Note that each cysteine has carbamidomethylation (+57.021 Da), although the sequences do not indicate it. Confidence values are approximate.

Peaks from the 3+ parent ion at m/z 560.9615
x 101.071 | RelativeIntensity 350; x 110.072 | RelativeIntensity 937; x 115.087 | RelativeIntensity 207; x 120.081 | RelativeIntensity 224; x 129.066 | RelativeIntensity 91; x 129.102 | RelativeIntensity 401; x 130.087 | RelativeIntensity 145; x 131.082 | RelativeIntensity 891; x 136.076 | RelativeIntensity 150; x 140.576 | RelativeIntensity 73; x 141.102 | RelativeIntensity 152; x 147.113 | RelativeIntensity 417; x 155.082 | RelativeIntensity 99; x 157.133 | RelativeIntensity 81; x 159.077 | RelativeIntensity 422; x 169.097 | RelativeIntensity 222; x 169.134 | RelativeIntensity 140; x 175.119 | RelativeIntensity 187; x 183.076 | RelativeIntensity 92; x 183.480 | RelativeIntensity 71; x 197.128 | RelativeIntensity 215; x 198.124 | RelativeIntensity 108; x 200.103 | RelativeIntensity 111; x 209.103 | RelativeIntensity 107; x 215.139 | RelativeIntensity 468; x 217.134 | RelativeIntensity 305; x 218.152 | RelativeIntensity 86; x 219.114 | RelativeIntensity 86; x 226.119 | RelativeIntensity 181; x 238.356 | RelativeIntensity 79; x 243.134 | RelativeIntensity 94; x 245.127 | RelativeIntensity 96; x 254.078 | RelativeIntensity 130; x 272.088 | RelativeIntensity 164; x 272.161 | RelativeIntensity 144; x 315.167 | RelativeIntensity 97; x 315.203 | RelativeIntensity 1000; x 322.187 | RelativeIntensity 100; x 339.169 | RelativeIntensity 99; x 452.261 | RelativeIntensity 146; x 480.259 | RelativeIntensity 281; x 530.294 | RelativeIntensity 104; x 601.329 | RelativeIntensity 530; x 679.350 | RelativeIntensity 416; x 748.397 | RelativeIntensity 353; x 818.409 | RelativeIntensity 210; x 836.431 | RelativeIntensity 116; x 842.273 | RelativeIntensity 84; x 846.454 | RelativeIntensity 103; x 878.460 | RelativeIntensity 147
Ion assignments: y3 at 315.20 | immonium H at 110.07 | a2 at 131.08 | y6 at 601.33 | b2 at 159.08 | y1 at 147.11 | y1-H2O at 129.10 | y7 at 748.40 | immonium Q at 101.07 | PF-CO internal at 217.13 | b5 at 480.26 | immonium F at 120.08 | PA internal at 169.10 | b9-H2O at 818.41 | QP internal at 226.12 | PA-CO internal at 141.10 | a5 at 452.26 | y1-NH3 at 130.09 | b3 at 272.16 | b9 at 836.43 | QP-CO internal at 198.12 | AH internal at 209.10 | y5 at 530.29 | LAH internal at 322.19 | PF internal at 245.13 | FA internal at 219.11 | y2 at 218.15
Plausible peptides:
1. SALAHPATSPFASQPAK (99%)
PTMs: none | Molecular formula: C75H117N21O23 | Species: Cupriavidus necator | Neutral mass: 1679.863 Da | Order not shown by the fragments: S1-A2, A4-H5, P6-S9, S13-Q14

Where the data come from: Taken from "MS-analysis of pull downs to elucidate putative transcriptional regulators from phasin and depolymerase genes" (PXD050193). Taxonomy: Cupriavidus necator H16. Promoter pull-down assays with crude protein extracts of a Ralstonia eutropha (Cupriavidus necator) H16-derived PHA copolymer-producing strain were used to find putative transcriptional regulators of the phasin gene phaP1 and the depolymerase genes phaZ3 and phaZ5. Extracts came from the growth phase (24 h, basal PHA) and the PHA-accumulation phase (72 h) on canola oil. Conditions of this sample: strain: Re2058/pCB113 (derived from H16); material: promoter pull-down eluate from crude protein extract; medium: mineral salts medium with canola oil and urea; treatment: promoter DNA pull-down. Proteins were cut into peptides with trypsin. Data were collected on Q Exactive HF. Fragments with a clear isotope pattern were recalculated as singly charged ions.